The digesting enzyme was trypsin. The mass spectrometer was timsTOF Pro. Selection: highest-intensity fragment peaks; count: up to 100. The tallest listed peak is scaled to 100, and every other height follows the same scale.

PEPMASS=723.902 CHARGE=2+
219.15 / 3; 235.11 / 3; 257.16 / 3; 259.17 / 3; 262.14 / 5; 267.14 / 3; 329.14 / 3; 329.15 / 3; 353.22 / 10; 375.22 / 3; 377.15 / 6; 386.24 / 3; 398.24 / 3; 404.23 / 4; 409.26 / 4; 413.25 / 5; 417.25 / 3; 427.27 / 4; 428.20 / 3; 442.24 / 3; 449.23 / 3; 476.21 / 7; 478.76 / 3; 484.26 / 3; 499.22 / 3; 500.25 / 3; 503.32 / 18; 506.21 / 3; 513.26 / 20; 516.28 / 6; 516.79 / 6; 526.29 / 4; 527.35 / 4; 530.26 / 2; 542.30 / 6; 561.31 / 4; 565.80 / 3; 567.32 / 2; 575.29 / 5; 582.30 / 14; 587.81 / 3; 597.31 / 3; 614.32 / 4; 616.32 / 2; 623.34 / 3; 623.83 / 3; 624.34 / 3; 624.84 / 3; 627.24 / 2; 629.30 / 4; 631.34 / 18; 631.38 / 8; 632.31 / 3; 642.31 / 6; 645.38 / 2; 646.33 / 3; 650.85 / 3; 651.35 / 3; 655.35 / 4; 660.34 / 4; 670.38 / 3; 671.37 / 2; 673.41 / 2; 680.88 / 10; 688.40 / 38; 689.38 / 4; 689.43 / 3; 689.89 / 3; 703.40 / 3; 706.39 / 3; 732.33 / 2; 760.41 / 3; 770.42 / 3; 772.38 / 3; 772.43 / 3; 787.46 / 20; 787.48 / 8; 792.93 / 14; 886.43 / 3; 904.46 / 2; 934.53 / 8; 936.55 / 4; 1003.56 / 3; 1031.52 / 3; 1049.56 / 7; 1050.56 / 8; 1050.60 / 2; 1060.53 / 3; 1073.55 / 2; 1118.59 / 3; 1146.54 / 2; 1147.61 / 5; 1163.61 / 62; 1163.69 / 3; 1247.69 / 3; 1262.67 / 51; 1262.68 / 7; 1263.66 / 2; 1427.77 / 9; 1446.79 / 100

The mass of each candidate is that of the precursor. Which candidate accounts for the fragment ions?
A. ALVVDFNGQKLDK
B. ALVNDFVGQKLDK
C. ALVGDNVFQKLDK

Candidate B: ALVNDFVGQKLDK.

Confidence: high, 99%
Peak identities: y2 at 262.14; y3 at 375.22; y4 at 503.32; y5 at 631.38; y6 at 688.40; y7 at 787.46; y8 at 934.53; y9 at 1049.56; y10 at 1163.61; y10(2+) at 582.30; y11 at 1262.67; b4 at 398.24; b5 at 513.26; b6 at 660.34; b12(2+) at 650.85; y6-18 at 670.38; y6-17 at 671.37; y9-18(2+) at 516.28; p at 1446.79; VND internal at 329.14; VGQK internal at 413.25; VNDF internal at 476.21; b12(2+) 13C at 651.35; y9 13C at 1050.56